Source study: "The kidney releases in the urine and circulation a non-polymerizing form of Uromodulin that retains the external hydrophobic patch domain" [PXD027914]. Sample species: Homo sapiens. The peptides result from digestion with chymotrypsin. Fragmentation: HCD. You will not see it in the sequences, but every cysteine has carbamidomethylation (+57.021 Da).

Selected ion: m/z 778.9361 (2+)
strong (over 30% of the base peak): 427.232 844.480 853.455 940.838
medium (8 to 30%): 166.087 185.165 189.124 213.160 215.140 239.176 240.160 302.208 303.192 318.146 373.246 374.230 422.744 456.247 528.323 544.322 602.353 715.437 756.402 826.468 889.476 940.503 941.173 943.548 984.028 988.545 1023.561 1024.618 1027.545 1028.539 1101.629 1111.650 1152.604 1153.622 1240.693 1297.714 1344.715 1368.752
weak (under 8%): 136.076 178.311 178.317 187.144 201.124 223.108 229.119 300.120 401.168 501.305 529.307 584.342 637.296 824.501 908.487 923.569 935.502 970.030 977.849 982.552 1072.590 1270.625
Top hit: IVNELVRVTSEGAGL
Reliability: 99%
PTMs: none; Monoisotopic mass: 1555.8570 Da; Precursor error: +0.4 ppm; Cleavages seen: 11 of 14; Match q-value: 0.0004; Protein: Lysosomal alpha-glucosidase (GAA, P10253); Position in protein: 885-899; Taxon: Homo sapiens; Cleavage: one end was not made by the enzyme; Stretches of unproven order: I1-V2, N3-E4, G14-L15
Labelled peaks: 189.12: y2 | 889.48: y9 | 988.55: y10 | 1101.63: y11 | 1344.72: y13 | 213.16: b2 | 456.25: b4 | 824.50: b7 | 923.57: b8 | 1024.62: b9 | 1111.65: b10 | 1240.69: b11 | 1297.71: b12 | 1368.75: b13 | 185.17: a2